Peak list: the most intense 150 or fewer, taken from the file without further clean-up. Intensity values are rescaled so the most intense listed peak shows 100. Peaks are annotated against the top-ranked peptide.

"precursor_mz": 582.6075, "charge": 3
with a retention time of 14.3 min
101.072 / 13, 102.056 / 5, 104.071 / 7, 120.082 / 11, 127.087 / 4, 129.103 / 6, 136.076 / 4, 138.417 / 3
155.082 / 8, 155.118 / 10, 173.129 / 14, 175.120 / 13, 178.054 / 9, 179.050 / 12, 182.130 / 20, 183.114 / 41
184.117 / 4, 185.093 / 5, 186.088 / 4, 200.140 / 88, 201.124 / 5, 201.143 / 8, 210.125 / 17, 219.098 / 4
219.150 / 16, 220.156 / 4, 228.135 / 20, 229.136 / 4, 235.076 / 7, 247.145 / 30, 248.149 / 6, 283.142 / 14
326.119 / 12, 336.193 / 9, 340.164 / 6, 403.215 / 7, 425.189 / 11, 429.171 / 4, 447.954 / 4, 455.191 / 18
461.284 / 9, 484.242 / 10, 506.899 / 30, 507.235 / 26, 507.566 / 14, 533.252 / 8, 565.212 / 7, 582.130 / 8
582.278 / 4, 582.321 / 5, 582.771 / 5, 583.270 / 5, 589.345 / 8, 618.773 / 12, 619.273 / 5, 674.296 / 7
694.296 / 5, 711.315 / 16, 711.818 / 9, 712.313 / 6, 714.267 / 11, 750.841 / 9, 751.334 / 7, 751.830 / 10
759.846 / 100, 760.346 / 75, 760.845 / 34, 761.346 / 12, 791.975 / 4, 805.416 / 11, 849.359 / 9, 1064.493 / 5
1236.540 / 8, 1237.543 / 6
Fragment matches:
175.120 → y1 +R
461.284 → y4 +SAK
589.345 → y5 +Q
805.416 → y7 +SE
403.215 → y7(2+)
1064.493 → y10 +GSD
1236.540 → y12 +GD
618.773 → y12(2+)
711.315 → y14(2+) +GQ
759.846 → y15(2+) +P
506.899 → y15(3+)
228.135 → b2 +QV
674.296 → y13-NH3(2+)
750.841 → y15-H2O(2+)
210.125 → b2-H2O
101.072 → a1
200.140 → a2
127.087 → PG-CO internal
155.082 → PG internal
186.088 → GQ internal
283.142 → PGQ internal
340.164 → PGQG internal
455.191 → PGQGD internal
102.056 → E immonium
201.143 → a2 isotope
229.136 → b2 isotope
507.235 → y15(3+) isotope
507.566 → y15(3+) 2nd isotope
619.273 → y12(2+) isotope
711.818 → y14(2+) isotope
712.313 → y14(2+) 2nd isotope
760.346 → y15(2+) isotope
760.845 → y15(2+) 2nd isotope
761.346 → y15(2+) 3rd isotope
1237.543 → y12 isotope
Candidate sequences:
1. QVPGQGDGSDSEQSAKR (0.99)
Modified residues: none | Theoretical neutral mass: 1744.7976 Da | Precursor mass error: +1.7 ppm | Share of listed intensity explained: 64%

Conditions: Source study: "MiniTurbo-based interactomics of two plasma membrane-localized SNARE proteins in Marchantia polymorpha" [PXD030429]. Biological source: Marchantia polymorpha. The peptides result from digestion with trypsin. Spectra from Q Exactive, fragmentation method HCD.